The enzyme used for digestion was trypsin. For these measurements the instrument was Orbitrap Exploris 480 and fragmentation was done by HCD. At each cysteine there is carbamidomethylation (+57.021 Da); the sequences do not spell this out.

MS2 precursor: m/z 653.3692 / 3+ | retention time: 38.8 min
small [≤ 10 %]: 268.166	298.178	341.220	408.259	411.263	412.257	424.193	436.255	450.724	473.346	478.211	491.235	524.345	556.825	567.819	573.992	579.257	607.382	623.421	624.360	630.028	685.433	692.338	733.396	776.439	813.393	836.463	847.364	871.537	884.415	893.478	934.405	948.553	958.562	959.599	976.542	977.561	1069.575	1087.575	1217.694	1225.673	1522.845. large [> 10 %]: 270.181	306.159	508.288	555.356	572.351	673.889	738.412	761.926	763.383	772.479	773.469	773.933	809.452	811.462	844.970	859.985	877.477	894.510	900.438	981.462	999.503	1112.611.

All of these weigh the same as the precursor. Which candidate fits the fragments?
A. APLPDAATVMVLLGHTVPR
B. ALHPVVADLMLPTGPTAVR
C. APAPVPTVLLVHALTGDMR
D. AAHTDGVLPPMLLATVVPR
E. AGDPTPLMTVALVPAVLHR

C: APAPVPTVLLVHALTGDMR. Compare the matched b and y ions: 1 for A, 0 for B, 15 for C, 0 for D and 1 for E.

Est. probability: 0.99
Fragment matches: internal APV (268.166) | internal VPT (298.178) | y2 (306.159) | a5 (408.259) | internal PTVL (411.263) | b5 (436.255) | y8 2+ (450.724) | y4 (478.211) | internal PTVLL (524.345) | y5 (579.257) | internal PVPTVL (607.382) | y6 (692.338) | y14 2+ (761.926) | y7 (763.383) | y15 2+ (811.462) | y16 2+ (859.985) | y8 (900.438) | b10 (959.599) | y9 (999.503) | y11 (1225.673) | y14 (1522.845)